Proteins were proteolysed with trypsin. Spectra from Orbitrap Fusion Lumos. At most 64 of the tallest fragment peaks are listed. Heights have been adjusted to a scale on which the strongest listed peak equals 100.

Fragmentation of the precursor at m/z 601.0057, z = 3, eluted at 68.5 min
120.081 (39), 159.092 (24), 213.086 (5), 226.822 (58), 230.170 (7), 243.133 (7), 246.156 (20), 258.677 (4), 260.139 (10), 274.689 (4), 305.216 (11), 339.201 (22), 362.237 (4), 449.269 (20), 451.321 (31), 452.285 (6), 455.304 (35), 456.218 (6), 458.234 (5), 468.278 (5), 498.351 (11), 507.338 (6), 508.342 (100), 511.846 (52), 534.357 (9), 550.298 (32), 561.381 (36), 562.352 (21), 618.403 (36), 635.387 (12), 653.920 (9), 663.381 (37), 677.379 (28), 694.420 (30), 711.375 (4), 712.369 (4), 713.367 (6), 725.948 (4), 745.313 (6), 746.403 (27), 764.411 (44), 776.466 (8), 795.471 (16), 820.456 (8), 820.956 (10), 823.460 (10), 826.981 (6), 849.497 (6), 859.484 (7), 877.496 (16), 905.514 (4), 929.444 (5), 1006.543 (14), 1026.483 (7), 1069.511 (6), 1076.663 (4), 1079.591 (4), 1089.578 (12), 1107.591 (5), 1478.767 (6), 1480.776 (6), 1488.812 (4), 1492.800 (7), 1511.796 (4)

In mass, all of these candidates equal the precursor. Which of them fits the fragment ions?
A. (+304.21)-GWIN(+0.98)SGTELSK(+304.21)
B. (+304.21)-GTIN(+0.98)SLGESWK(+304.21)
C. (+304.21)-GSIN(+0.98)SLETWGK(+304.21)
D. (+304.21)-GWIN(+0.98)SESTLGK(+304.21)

C - (+304.21)-GSIN(+0.98)SLETWGK(+304.21). Compare the matched b and y ions: 2 for A, 2 for B, 12 for C and 3 for D.

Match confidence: very strong, 99%
Fragment ions: imm(W) (159.09); internal LE (243.13); cleaved tag (305.22); y3-NH3^2 (339.20); b1 (362.24); b2 (449.27); y1 (451.32); y2 (508.34); a3 (534.36); b3 (562.35); b4 (677.38); y3 (694.42); b5-H2O (746.40); b5 (764.41); y4 (795.47); a6 (849.50); b6-H2O (859.48); b6 (877.50); b7 (1006.54); a8 (1079.59); b8-H2O (1089.58); b8 (1107.59)